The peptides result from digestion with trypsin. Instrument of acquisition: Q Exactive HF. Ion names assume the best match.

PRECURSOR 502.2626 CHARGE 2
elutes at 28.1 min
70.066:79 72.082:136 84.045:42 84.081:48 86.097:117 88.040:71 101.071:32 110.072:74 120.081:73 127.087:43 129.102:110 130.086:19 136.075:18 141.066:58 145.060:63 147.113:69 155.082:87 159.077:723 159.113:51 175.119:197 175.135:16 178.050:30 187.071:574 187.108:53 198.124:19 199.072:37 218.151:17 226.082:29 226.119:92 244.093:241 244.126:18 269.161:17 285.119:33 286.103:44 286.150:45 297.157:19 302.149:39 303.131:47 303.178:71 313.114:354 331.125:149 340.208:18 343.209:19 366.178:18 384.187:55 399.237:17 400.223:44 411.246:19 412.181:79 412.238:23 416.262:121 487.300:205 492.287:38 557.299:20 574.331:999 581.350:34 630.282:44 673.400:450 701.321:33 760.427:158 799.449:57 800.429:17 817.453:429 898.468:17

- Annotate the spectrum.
  y1 (175.119) | y2 (303.178) | y3 (416.262) | y4 (487.300) | y5 (574.331) | y6 (673.400) | y7 (760.427) | y8 (817.453) | b2 (187.071) | b3 (244.093) | b4 (331.125) | y2-17 (286.150) | y3-17 (399.237) | y5-17 (557.299) | y8-18 (799.449) | y8-17 (800.429) | y8-18^2 (400.223) | b3-18 (226.082) | b4-18 (313.114) | b5-18 (412.181) | a1 (88.040) | a2 (159.077) | a4 (303.131) | int(GS) (145.060) | int(SV-28) (159.113) | int(SV) (187.108) | immonium V (72.082) | immonium Q-17 (84.045) | immonium L/I (86.097) | immonium Q (101.071)

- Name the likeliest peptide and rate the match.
  DAGSVSALQR
Confidence: near certain
Close rivals: n/a

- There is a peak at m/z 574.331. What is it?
  m/z 574.331, ion y5, the last 5 residues (SALQR), charge 1+.

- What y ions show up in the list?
  y1, y2, y3, y4, y5, y6, y7 and y8.